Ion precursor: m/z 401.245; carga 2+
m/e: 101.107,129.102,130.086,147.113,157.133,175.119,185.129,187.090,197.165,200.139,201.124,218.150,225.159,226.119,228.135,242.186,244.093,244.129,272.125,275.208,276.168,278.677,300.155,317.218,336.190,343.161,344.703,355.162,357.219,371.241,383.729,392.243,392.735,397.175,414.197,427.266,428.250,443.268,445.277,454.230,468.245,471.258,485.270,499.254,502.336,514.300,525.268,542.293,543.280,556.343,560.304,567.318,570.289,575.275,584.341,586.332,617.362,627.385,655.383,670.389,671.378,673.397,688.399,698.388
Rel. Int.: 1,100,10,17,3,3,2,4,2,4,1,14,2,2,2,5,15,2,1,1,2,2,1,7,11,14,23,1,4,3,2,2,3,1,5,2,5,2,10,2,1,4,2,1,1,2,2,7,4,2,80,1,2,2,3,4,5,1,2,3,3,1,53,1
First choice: LAATQGLK (70%) or LADLNKK (20%)
Different peptides fit this precursor.
Marked peaks, taking the likeliest candidate: 101.107 imm K | 129.102 y1-H2O | 130.086 y1-NH3 | 147.113 y1 | 157.133 a2 | 185.129 b2 | 226.119 int AAT-H2O | 242.186 y2-H2O | 244.129 int AAT | 317.218 y3 | 336.190 y7-NH3(2+) | 344.703 y7(2+) | 392.243 prec-H2O(2+) | 392.735 prec-NH3(2+) | 427.266 y4-H2O | 428.250 y4-NH3 | 445.277 y4 | 468.245 b5-NH3 | 485.270 b5 | 514.300 a6 | 525.268 b6-NH3 | 542.293 b6 | 617.362 y6 | 627.385 a7 | 655.383 b7 | 670.389 y7-H2O | 671.378 y7-NH3 | 688.399 y7

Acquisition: Organism of origin: Akkermansia muciniphila ATCC BAA-835. Experimental condition: strain: MucT (ATCC BAA-835); material: cells; medium: basal medium; treatment: vehicle control; time: 21 h. The digest was prepared with trypsin. Mass spectrometer Orbitrap Exploris 480, fragmentation HCD.